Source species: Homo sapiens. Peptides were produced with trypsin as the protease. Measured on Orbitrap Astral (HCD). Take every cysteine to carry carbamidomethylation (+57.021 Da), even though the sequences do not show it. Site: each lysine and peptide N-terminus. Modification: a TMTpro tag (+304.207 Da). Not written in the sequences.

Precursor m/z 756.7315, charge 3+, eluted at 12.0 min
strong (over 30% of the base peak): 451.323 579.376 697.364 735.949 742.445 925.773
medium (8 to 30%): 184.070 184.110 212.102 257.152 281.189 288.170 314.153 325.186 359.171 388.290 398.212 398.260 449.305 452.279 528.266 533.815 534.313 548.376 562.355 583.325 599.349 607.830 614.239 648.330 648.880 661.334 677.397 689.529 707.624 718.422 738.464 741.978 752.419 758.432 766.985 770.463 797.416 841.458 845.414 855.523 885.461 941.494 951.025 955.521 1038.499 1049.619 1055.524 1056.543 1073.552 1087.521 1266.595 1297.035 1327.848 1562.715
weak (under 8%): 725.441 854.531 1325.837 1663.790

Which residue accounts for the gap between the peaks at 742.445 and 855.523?
Delta = 113.078; match: leucine or isoleucine (L/I) (residue mass 113.084).

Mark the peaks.
- internal-PNL, 325.186
- internal-NPF, 359.171
- y1, 451.323
- b1, 452.279
- y6^2+, 533.815
- y2-NH3, 562.355
- y2, 579.376
- b2, 583.325
- b3, 697.364
- y3, 742.445
- y4, 855.523
- b5, 941.494
- b6-NH3, 1038.499
- b6, 1055.524

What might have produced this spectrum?
FMNPFNM(ox)PNLYQK, very high

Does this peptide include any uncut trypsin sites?
No.

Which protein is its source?
Stress-induced-phosphoprotein 1 (STIP1, P31948), residues 124 to 136.

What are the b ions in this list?
b1, b2, b3, b5 and b6.

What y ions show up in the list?
y1, y2, y3, y4 and y6.